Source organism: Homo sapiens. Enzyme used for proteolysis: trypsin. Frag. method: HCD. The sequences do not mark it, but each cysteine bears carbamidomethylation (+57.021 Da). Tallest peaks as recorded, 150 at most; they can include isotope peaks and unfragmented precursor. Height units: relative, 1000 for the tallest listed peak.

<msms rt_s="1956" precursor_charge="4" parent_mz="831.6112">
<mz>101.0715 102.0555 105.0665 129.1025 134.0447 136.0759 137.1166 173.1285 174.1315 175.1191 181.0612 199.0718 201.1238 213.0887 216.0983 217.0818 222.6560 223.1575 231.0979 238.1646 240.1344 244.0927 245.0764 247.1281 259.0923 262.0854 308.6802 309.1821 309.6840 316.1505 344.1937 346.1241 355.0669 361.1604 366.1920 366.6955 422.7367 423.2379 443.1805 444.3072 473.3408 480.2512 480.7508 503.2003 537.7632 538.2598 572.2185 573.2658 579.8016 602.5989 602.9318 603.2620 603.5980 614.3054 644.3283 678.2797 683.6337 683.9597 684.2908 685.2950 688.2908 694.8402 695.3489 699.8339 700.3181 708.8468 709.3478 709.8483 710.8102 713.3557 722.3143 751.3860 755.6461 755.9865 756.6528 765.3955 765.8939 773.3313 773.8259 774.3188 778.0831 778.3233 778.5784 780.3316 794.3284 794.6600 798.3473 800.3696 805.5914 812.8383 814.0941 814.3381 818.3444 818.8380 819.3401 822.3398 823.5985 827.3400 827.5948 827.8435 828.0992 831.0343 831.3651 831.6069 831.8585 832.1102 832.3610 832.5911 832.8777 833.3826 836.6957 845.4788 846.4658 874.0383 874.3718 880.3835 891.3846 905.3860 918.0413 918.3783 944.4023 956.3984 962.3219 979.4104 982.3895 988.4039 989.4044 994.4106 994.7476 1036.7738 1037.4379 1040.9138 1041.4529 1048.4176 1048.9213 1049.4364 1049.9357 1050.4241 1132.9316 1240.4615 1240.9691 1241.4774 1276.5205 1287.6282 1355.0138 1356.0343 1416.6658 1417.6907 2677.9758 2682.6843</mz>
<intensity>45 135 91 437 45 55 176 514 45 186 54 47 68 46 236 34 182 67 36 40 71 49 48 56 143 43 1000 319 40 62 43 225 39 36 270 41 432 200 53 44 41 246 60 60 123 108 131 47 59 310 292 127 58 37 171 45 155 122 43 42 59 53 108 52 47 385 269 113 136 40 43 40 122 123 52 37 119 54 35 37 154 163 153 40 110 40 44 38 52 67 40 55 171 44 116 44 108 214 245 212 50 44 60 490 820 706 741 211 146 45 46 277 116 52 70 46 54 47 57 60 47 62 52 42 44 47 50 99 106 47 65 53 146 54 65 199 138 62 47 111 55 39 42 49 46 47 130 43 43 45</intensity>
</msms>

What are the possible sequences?
SQKNDDQKDTDQDGRGDACDDDIDGDRIR
Certainty: 99%

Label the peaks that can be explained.
175.1191 y1+ | 444.3072 y3+ | 222.6560 y3++ | 308.6802 y5++ | 366.1920 y6++ | 422.7367 y7++ | 480.2512 y8++ | 537.7632 y9++ | 710.8102 y12++ | 602.5989 y16+++ | 683.6337 y18+++ | 755.6461 y20+++ | 836.6957 y22+++ | 1036.7738 y27+++ | 216.0983 b2+ | 344.1937 b3+ | 573.2658 b5+ | 688.2908 b6+ | 199.0718 b2-NH3+ | 798.3473 b7-H2O+ | 1041.4529 b9-H2O+ | 979.4104 b18-NH3++ | 831.6069 p++++ | 244.0927 int GDA | 101.0715 immonium Q | 223.1575 y3++ isotope | 309.1821 y5++ isotope | 309.6840 y5++ 2nd isotope | 366.6955 y6++ isotope | 423.2379 y7++ isotope | 480.7508 y8++ isotope | 538.2598 y9++ isotope | 602.9318 y16+++ isotope | 603.2620 y16+++ 2nd isotope | 603.5980 y16+++ 3rd isotope | 755.9865 y20+++ isotope | 831.8585 p++++ isotope | 832.1102 p++++ 2nd isotope | 832.3610 p++++ 3rd isotope

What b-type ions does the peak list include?
b2, b3, b5 and b6.

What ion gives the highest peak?
mz=308.6802; ion=y5++; description=the last 5 residues (GDRIR), charge 2+

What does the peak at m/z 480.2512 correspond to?
m/z 480.2512 corresponds to y8++, i.e. the last 8 residues (DIDGDRIR), charge 2+.